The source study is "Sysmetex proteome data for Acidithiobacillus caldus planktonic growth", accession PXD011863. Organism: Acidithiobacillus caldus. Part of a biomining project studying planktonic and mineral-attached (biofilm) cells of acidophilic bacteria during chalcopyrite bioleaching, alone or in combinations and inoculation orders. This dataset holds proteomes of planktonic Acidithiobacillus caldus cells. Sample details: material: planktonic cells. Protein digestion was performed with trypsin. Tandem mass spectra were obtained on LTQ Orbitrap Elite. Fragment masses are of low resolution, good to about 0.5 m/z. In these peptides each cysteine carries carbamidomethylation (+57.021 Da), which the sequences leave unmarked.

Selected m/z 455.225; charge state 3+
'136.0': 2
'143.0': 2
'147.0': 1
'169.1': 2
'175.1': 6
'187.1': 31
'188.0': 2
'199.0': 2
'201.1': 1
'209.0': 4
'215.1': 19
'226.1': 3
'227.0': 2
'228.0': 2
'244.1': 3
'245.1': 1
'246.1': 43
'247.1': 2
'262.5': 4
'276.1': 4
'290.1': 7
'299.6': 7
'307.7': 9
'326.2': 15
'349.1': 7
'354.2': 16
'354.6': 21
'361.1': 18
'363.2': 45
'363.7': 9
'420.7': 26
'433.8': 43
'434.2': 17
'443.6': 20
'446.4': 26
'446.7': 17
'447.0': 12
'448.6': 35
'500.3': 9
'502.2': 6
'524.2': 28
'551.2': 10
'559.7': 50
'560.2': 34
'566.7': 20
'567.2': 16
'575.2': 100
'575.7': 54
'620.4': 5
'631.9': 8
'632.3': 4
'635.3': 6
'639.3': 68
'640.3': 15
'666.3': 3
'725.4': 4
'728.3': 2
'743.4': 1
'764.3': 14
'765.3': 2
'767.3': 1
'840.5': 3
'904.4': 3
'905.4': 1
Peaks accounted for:
575.2 → y9++
639.3 → y5
559.7 → b9++
363.2 → b6++
246.1 → y2
187.1 → a2
524.2 → y4
420.7 → b7++
566.7 → y9-NH3++ or y9-H2O++
215.1 → b2
361.1 → y3
354.2 → b3-NH3 or b6-H2O++
640.3 → y5 isotope
551.2 → b9-NH3++ or b9-H2O++
500.3 → b4
631.9 → y10++
299.6 → b5++
502.2 → b8++
175.1 → y1
262.5 → y4++
725.4 → b6
840.5 → b7
136.0 → Imm-Y
767.3 → y6
Candidate sequences:
1. TLREPQDYDAR (firm)
Share of listed intensity explained: 57%
Source protein: Aldehyde reductase (BAE27_03535, A0A1E7YQ34)
Protein positions: 228-238
Protein's organism: Acidithiobacillus caldus
Neutral mass: 1362.653 Da
Order not fixed by the main ion series: R3-E4